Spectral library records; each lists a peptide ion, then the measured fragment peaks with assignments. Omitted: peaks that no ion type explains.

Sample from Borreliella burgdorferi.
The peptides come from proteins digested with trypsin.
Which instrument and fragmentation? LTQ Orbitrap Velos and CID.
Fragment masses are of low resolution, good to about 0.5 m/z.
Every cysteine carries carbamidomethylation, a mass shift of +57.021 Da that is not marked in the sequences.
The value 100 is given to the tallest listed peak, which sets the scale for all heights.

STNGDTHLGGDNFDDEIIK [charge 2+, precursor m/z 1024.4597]
1222.54;100 (y11)
993.33;83 (y8)
787.58;72 (y14²⁺)
1431.70;45 (b14)
1015.60;41 (precursor-H2O²⁺)
713.39;40 (b7)
1335.69;38 (y12)
1432.86;38 (b14 13C)
1223.62;35 (y11 13C)
1336.71;34 (y12 13C)
994.41;33 (y8 13C)
1546.66;33 (b15)
1055.30;31 (b11)
930.82;27 (y17²⁺)
826.27;26 (b8)
975.54;24 (y8-H2O)
1056.48;24 (b11 13C)
838.53;24 (b16²⁺)
502.35;24 (y4)
1472.83;21 (y13)
617.36;21 (y5)
808.53;19 (b8-H2O)
1316.60;18 (b13)
1901.67;17 (b18)
1547.53;16 (b15 13C)
883.40;15 (b9)
922.39;14 (b10-H2O)
1788.81;13 (b17)
Estimated confidence: 99%